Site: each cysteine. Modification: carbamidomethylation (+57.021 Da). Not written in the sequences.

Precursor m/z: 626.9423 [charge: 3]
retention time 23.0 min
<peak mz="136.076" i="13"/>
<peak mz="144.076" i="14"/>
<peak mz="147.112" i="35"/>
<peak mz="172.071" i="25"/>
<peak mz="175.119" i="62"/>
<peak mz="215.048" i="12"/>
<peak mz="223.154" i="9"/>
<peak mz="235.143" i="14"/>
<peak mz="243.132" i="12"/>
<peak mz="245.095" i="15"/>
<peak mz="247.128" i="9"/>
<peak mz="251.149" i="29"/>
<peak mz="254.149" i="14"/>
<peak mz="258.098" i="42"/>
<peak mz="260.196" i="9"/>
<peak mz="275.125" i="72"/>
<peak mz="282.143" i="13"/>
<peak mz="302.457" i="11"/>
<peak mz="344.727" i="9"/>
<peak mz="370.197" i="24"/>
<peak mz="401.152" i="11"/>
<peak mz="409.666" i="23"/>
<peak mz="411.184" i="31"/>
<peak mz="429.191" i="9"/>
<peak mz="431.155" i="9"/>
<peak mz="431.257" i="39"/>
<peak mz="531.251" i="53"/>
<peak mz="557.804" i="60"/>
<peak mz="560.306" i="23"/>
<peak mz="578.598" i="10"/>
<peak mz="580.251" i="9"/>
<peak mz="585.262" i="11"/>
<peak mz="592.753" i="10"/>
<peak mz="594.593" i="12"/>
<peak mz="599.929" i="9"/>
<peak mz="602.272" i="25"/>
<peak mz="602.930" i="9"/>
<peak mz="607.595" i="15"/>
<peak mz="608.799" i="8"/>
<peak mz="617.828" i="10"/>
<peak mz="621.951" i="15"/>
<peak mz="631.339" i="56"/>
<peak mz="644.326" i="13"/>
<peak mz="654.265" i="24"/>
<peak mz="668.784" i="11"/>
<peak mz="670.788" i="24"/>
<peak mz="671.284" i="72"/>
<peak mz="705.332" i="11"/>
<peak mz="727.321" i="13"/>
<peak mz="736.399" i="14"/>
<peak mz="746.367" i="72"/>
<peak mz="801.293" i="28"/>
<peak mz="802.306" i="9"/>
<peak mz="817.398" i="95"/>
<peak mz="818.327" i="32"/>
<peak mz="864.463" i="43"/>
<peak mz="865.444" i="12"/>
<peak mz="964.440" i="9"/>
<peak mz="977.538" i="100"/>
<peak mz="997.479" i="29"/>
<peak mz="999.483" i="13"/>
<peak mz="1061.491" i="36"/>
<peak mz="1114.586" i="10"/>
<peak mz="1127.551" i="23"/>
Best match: NGSFHQM[Oxidation]PM[Oxidation]ADAEGNIK
Conf.: 0.99
Mods: oxidation on M7 and oxidation on M9
Formula: C77H119N23O28S2
Intensity explained: 43%
Bonds covered: 11 of 16
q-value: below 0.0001
Protein match: Cystathionine beta-synthase (100115316, A0A7M7GAW2)
Position in protein: 401-417
Species: Nasonia vitripennis
Matched peaks:
144.076	a(2)+
147.112	y(1)+
172.071	b(2)+
245.095	internal-M[Oxidation]P
260.196	y(2)+
401.152	b(7)-NH3++
409.666	b(7)++
431.155	internal-PM[Oxidation]AD
431.257	y(4)+
531.251	y(10)++
560.306	y(5)+
631.339	y(6)+
654.265	b(6)-NH3+
671.284	b(6)+
746.367	y(7)+
801.293	b(7)-NH3+
817.398	y(8)+
818.327	b(7)+
964.440	y(9)+
1061.491	y(10)+

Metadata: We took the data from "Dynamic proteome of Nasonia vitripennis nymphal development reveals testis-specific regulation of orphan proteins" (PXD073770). Source species: Nasonia vitripennis. The digesting enzyme was trypsin. The spectra were recorded on Q Exactive HF.